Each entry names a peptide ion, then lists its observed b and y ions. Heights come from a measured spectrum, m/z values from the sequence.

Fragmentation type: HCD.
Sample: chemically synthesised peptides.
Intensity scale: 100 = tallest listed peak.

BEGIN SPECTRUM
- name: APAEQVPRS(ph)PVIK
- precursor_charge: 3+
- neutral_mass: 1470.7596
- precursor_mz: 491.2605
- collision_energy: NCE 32
MZ | Intensity | annotation
147.113 | 62 | y1
169.097 | 42 | b2
240.134 | 8 | b3
260.197 | 42 | y2
438.739 | 11 | y7++
456.318 | 45 | y4
488.273 | 4 | y8++
552.302 | 6 | y9++
616.824 | 24 | y10++
652.342 | 100 | y11++
700.869 | 21 | y12++
876.470 | 31 | y7
975.539 | 6 | y8
END SPECTRUM

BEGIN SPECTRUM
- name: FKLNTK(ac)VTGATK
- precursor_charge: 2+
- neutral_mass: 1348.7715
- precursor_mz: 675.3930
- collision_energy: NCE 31
MZ | Intensity | annotation
147.113 | 13 | y1
248.160 | 18 | y2
276.171 | 49 | b2
319.198 | 4 | y3
376.219 | 16 | y4
389.255 | 24 | b3
477.267 | 28 | y5
481.269 | 1 | y9++
503.298 | 2 | b4
537.811 | 2 | y10++
576.335 | 24 | y6
601.859 | 38 | y11++
604.345 | 2 | b5
746.441 | 17 | y7
774.451 | 4 | b6
847.488 | 25 | y8
873.519 | 5 | b7
961.531 | 61 | y9
974.567 | 4 | b8
1074.615 | 100 | y10
1102.625 | 8 | b10
1203.673 | 4 | b11
END SPECTRUM

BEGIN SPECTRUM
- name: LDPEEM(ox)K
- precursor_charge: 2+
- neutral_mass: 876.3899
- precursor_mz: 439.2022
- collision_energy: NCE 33
MZ | Intensity | annotation
147.113 | 9 | y1
229.118 | 34 | b2
294.148 | 18 | y2
325.147 | 100 | y5++
382.660 | 3 | y6++
423.191 | 12 | y3
552.233 | 20 | y4
649.286 | 71 | y5
764.313 | 6 | y6
END SPECTRUM

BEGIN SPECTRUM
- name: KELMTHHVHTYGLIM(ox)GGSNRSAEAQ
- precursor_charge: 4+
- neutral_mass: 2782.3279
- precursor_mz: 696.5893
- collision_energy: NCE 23
MZ | Intensity | annotation
147.076 | 68 | y1
218.114 | 27 | y2
347.156 | 3 | y3
516.598 | 5 | b13+++
554.292 | 3 | b14+++
557.285 | 3 | b9++
562.243 | 8 | y11++
603.304 | 19 | b15+++
618.786 | 3 | y12++
622.311 | 5 | b16+++
641.319 | 5 | b17+++
675.328 | 3 | y13++
689.340 | 5 | b11++
717.851 | 5 | b12++
760.377 | 11 | b20+++
774.393 | 46 | b13++
789.388 | 5 | b21+++
813.067 | 14 | b22+++
830.935 | 38 | b14++
856.081 | 86 | b23+++
862.401 | 5 | y8
879.760 | 100 | b24+++
885.752 | 5 | y24+++
904.453 | 5 | b15++
919.423 | 5 | y9
961.474 | 3 | b17++
976.444 | 19 | y10
1123.480 | 5 | y11
END SPECTRUM

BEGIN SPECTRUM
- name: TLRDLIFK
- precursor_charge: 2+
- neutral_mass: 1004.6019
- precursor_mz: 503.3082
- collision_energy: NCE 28
MZ | Intensity | annotation
147.113 | 44 | y1
215.139 | 2 | b2
294.181 | 52 | y2
300.179 | 2 | b5++
318.192 | 4 | y5++
371.240 | 2 | b3
407.265 | 3 | y3
452.784 | 1 | y7++
486.267 | 14 | b4
520.349 | 8 | y4
599.351 | 23 | b5
635.376 | 32 | y5
712.435 | 100 | b6
791.477 | 3 | y6
859.504 | 55 | b7
END SPECTRUM

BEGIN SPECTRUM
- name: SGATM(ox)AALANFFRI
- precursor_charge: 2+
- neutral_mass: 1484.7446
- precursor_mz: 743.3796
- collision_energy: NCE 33
MZ | Intensity | annotation
145.061 | 16 | b2
216.098 | 24 | b3
288.203 | 16 | y2
317.146 | 17 | b4
435.271 | 17 | y3
464.181 | 9 | b5
535.218 | 10 | b6
582.340 | 21 | y4
585.310 | 2 | y10++
606.255 | 10 | b7
635.834 | 2 | y11++
696.383 | 44 | y5
719.339 | 3 | b8
767.420 | 100 | y6
790.376 | 1 | b9
880.504 | 93 | y7
951.541 | 94 | y8
1022.578 | 100 | y9
1169.614 | 17 | y10
1270.661 | 4 | y11
END SPECTRUM

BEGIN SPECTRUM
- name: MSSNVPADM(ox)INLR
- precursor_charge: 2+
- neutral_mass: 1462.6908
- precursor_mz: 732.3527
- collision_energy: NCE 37
MZ | Intensity | annotation
175.119 | 19 | y1
219.080 | 36 | b2
288.203 | 6 | y2
306.112 | 6 | b3
402.246 | 8 | y3
420.155 | 22 | b4
473.245 | 17 | y8++
515.330 | 6 | y4
519.223 | 17 | b5
662.365 | 14 | y5
777.392 | 8 | y6
848.429 | 14 | y7
945.482 | 100 | y8
1044.551 | 6 | y9
1245.626 | 3 | y11
END SPECTRUM